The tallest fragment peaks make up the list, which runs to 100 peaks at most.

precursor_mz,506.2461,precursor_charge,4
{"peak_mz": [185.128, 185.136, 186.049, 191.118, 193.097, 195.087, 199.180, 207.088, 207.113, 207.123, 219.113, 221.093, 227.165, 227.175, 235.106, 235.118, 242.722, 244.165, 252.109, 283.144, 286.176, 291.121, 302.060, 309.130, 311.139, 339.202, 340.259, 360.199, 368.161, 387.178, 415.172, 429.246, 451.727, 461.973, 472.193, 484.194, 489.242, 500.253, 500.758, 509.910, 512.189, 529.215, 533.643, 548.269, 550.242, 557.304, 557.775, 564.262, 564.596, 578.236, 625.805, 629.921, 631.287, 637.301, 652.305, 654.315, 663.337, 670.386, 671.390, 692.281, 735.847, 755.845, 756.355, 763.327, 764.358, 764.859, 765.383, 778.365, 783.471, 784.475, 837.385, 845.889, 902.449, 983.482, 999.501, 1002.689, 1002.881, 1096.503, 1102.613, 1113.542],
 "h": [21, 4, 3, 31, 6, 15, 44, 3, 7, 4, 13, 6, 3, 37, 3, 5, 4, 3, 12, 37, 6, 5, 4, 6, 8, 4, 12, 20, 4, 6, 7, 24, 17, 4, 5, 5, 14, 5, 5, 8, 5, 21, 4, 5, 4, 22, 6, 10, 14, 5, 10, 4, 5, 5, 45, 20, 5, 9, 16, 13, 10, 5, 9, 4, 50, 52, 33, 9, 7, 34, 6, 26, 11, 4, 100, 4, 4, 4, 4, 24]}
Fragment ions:
- y(3)+ +GQR, 360.199
- y(4)+ +E, 489.242
- y(5)+ +Y, 652.305
- y(6)+ +L, 765.383
- y(7)+ +H, 902.449
- y(7)++, 451.727
- y(8)+ +P, 999.501
- y(8)++, 500.253
- y(9)+ +N, 1113.542
- y(10)++ +H, 625.805
- y(11)++ +G, 654.315
- y(12)++ +Y, 735.847
- y(13)++ +G, 764.358
- y(13)+++, 509.910
- y(14)++ +Y, 845.889
- y(14)+++, 564.262
- b(2)+ +LA, 185.128
- y(9)-H2O++, 548.269
- y(13)-NH3++, 755.845
- internal AF-CO, 191.118
- internal YG-CO, 193.097
- internal GH, 195.087
- internal PH-CO, 207.123
- internal AF, 219.113
- internal YG, 221.093
- internal PH, 235.118
- internal HN, 252.109
- internal FY-CO, 283.144
- internal GHN, 309.130
- internal FY, 311.139
- internal FYG, 368.161
- internal GYGH, 415.172
- internal YGHN, 472.193
- y(8)++ 13C, 500.758
- y(14)+++ 13C, 564.596
- y(13)++ 13C, 764.859
Peptide call: LAFYGYGHNPHLYEGQR
Reliability: high
Modified residues: none
Monoisotopic mass: 2020.9544 Da
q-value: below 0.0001
From protein: Coproporphyrinogen-III oxidase (hemN, Q8KFF5)
Precursor neutral mass: 2020.955 Da
Probable second peptide in the scan: IILLGAPGAGK (2+), giving b(2)+ 227.175, b(3)+ 340.259, y(5)+ 429.246, y(7)+ 557.304, y(8)+ 670.386, y(9)+ 783.471

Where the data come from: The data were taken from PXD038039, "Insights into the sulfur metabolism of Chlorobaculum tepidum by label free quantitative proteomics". Source organism: Chlorobaculum tepidum TLS. Experimental condition: material: whole cell lysate; time: 40 hours post incubation. Protease: trypsin. Fragmentation technique: HCD.